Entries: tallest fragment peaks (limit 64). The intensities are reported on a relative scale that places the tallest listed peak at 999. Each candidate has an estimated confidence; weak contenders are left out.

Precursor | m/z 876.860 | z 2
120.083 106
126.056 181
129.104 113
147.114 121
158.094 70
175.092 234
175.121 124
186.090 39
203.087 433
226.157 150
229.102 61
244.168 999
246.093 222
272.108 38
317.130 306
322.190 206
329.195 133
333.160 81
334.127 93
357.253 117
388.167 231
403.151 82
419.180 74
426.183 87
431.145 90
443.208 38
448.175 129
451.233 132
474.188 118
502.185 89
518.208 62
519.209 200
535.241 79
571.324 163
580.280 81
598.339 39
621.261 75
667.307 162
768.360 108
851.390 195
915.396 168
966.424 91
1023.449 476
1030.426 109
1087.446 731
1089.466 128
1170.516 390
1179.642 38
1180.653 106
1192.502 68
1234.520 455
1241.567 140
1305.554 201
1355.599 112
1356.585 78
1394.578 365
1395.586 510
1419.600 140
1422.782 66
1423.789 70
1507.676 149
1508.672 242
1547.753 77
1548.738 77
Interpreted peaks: 120.083 Imm-F | 158.094 y1-17 | 175.092 a2 | 175.121 y1 | 203.087 b2 | 317.130 internal-AMN | 322.190 y2 | 333.160 internal-NAF | 334.127 b3 | 388.167 internal-AMNA | 431.145 b4-17 | 448.175 b4 | 451.233 y3 | 502.185 b5-17 | 519.209 b5 | 580.280 y4 | 667.307 y5 | 768.360 y6 | 915.396 y7 | 966.424 y8-64 | 1023.449 y9-64 | 1030.426 y8 | 1087.446 y9 | 1170.516 y10-64 | 1234.520 y10 | 1305.554 y11 | 1355.599 y12-64 | 1419.600 y12
Suggested sequence: MAMNAFGDM(ox)TSEEFR (prob. 99%)
Modifications: oxidation on M9; Molecular formula: C72H109N19O26S3; Monoisotopic mass: 1751.6953 Da; Explained intensity: 52%; Bonds covered: 13 of 14; From protein: Procathepsin L (CTSL, P07711); Location: 75-89

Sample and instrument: Sample origin: Homo sapiens. Peptide fragmentation: HCD.